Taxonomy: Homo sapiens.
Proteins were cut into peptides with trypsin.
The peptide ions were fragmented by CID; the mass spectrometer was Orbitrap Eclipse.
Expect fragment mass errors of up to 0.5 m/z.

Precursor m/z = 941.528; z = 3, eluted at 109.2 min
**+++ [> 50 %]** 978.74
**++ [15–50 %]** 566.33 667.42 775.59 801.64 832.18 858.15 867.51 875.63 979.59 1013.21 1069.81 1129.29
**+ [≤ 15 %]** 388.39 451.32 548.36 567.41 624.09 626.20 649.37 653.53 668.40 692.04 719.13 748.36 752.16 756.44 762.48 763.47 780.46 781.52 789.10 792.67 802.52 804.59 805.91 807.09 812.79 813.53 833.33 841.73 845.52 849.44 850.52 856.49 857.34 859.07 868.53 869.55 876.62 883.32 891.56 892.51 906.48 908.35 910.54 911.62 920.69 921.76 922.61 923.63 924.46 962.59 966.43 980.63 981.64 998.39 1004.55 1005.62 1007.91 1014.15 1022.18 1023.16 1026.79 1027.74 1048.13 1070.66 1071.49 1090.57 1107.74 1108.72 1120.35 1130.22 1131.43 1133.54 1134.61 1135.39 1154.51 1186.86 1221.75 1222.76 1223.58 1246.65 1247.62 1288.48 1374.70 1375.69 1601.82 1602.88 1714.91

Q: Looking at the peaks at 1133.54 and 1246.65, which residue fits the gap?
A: gap=113.11; residue=leucine or isoleucine (L/I); residue mass=113.08

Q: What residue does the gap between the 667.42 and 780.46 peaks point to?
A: Spacing 113.04 -> leucine or isoleucine (L/I), residue mass 113.08.

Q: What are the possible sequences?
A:
  (tmtpro)-LQEEEAELQQVLQLSLTDK(tmtpro) [99%]

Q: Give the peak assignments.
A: y(1) (451.32); y(2) (566.33); y(3) (667.42); y(4) (780.46); y(5) (867.51); y(6) (980.63); y(7) (1108.72); y(8) (1221.75); y(11) 2+ (789.10); y(12) 2+ (845.52); b(4) (804.59); b(6) (1004.55); b(7) (1133.54); b(8) (1246.65); b(9) (1374.70); b(11) (1601.82); b(11) 2+ (801.64); b(12) (1714.91); b(12) 2+ (858.15); b(14) 2+ (978.74); b(15) 2+ (1022.18); b(17) 2+ (1129.29); y(2)-H2O (548.36); y(3)-H2O (649.37); y(4)-H2O (762.48); y(6)-H2O (962.59); b(15)-H2O 2+ (1013.21); b(16)-H2O 2+ (1069.81); y(2) M+1 (567.41); y(3) M+1 (668.40); y(4) M+1 (781.52); y(5) M+1 (868.53); y(6) M+1 (981.64); b(6) M+1 (1005.62); y(8) M+1 (1222.76); b(8) M+1 (1247.62); b(9) M+1 (1375.69); b(11) M+1 (1602.88)

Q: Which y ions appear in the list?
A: y1, y2, y3, y4, y5, y6, y7, y8, y11 and y12.

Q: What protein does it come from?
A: Ankyrin repeat domain-containing protein 13A (ANKRD13A, Q8IZ07), residues 572 to 590.

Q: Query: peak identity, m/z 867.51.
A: The ion observed at m/z 867.51 is y(5). It represents the last 5 residues (SLTDK), charge 1+.